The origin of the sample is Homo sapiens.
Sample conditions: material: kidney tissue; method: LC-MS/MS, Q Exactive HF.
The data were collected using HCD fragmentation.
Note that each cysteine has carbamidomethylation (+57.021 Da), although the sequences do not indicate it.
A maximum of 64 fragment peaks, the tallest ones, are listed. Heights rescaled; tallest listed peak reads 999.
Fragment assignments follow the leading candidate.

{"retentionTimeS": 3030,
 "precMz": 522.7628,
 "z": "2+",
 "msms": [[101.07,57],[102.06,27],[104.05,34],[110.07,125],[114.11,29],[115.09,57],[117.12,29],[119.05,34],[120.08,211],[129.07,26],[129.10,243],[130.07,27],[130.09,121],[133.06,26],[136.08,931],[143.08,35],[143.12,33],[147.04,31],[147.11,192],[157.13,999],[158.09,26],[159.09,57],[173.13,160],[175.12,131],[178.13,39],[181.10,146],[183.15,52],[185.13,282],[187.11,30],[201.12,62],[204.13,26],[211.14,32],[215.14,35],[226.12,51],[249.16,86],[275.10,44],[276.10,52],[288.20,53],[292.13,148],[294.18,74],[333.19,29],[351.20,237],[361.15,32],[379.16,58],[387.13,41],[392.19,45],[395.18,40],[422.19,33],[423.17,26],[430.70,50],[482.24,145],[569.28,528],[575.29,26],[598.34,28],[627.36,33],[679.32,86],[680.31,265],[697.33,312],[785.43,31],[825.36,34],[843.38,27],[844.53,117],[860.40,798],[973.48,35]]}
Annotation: 101.07 imm Q, 104.05 imm M, 120.08 imm F, 129.10 y1-H2O, 130.09 y1-NH3, 136.08 imm Y, 147.11 y1, 157.13 a2, 185.13 b2, 276.10 SMG internal, 292.13 YQ internal, 294.18 y2, 333.19 y3-H2O, 351.20 y3, 361.15 YQS-H2O internal, 379.16 YQS internal, 422.19 y7-NH3²⁺, 423.17 SMGF internal, 430.70 y7²⁺, 482.24 y4, 569.28 y5, 679.32 y6-H2O, 680.31 y6-NH3, 697.33 y6, 843.38 y7-NH3, 860.40 y7, 973.48 y8
Best candidate: ALYQSMGFK (almost certain)
PTMs: none
Mass error: +0.0 ppm
Intensity explained: 76%
Backbone bonds with an ion: 8 of 8
Protein match: N-acetyltransferase 8 (NAT8, Q9UHE5)
Species: Homo sapiens
Order not fixed by the main ion series: none